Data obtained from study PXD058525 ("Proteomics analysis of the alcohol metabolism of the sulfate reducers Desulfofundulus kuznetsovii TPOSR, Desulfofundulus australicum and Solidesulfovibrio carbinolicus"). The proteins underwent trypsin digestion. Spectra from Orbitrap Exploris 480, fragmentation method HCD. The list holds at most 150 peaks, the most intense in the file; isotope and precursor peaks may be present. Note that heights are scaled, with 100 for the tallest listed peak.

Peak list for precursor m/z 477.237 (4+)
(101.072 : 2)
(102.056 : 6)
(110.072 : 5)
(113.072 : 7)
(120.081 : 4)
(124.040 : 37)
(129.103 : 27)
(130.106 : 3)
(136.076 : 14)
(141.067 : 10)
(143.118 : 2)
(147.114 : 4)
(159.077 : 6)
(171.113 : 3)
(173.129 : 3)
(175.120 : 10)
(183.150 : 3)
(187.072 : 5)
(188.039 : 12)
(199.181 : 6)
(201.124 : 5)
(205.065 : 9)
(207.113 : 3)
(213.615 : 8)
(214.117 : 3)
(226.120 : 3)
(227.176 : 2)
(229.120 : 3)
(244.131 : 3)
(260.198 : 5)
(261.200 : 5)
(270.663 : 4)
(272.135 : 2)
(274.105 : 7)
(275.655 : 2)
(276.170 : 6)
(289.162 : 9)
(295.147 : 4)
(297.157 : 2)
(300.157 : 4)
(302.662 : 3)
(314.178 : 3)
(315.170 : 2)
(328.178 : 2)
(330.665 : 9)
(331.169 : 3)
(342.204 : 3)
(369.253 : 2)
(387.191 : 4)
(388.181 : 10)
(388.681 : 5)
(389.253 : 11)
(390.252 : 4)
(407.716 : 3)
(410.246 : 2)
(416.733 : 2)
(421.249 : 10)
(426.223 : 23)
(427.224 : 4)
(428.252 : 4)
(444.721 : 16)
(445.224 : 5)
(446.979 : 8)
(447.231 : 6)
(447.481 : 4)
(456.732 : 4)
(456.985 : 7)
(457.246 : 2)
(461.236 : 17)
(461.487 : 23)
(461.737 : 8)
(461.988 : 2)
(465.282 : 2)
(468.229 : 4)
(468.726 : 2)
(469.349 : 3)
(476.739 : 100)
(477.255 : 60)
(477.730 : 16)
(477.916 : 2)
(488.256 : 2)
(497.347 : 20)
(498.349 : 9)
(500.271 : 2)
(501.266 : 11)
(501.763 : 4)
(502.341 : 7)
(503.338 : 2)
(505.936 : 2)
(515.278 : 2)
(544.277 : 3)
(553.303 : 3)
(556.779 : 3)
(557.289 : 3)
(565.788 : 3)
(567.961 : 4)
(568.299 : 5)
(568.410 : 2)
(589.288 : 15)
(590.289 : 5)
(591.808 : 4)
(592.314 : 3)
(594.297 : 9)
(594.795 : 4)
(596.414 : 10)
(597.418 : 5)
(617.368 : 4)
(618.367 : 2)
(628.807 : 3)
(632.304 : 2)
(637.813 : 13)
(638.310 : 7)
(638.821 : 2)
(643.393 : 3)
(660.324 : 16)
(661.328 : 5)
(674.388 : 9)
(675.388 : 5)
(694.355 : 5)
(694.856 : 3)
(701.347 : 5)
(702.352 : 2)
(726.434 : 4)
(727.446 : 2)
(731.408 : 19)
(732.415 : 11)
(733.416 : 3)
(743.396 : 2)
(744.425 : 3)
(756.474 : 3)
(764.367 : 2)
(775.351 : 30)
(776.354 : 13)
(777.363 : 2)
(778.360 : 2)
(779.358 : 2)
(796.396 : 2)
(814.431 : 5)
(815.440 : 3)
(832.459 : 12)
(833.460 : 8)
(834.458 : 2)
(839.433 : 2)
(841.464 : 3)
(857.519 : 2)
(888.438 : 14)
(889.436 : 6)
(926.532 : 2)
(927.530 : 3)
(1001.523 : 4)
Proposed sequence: GM[Oxidation]ADKLSGELLDAYHNR
ID confidence: secure, 99%
Formula: C80H128N24O28S; Monoisotopic mass: 1904.9051 Da; Explained intensity: 41%; Protein match: Small ribosomal subunit protein uS7 (rpsG, A0A4P6HMJ3); Location: 115-131; Precursor neutral mass: 1904.919 Da
What each peak is:
E immonium: 102.056
H immonium: 110.072
Y immonium: 136.076
b2-CH4SO+: 141.067
y1+: 175.120
b2+: 205.065
y3++: 213.615
y3++ 13C: 214.117
y2-NH3+: 272.135
internal SGE: 274.105
y2+: 289.162
y4++: 295.147
internal GEL: 300.157
internal ADK: 315.170
y5++: 330.665
y5++ 13C: 331.169
internal LLD: 342.204
internal LSGE: 387.191
y6++: 388.181
y6++ 13C: 388.681
y3+: 426.223
y3+ 13C: 427.224
internal ADKL: 428.252
y7++: 444.721
y7++ 13C: 445.224
prec-CH4SO++++: 461.236
prec-CH4SO++++ 13C: 461.487
prec-CH4SO++++ 13C2: 461.737
prec-CH4SO++++ 13C3: 461.988
y8++: 501.266
y8++ 13C: 501.763
y13+++: 505.936
y14+++: 544.277
y9-H2O++: 556.779
b11-H2O++: 557.289
y9++: 565.788
y15+++: 567.961
y15+++ 13C: 568.299
y4+: 589.288
y4+ 13C: 590.289
y10++: 594.297
y10++ 13C: 594.795
y11-H2O++: 628.807
b6+: 632.304
y11++: 637.813
y11++ 13C: 638.310
y5+: 660.324
y5+ 13C: 661.328
y12++: 694.355
y12++ 13C: 694.856
y6+: 775.351
y6+ 13C: 776.354
y6+ 13C2: 777.363
y6+ 13C3: 778.360
y7+: 888.438
y7+ 13C: 889.436
y8+: 1001.523
Further peaks fit a co-eluting peptide: KVLGVVTGGDLLTR, 3+, precursor 476.63. Ions: y2+ 276.170, y3+ 389.253, b5+ 497.347, y4+ 502.341, b6+ 596.414, y5+ 617.368, y6+ 674.388, y7+ 731.408, y8+ 832.459, b10+ 926.532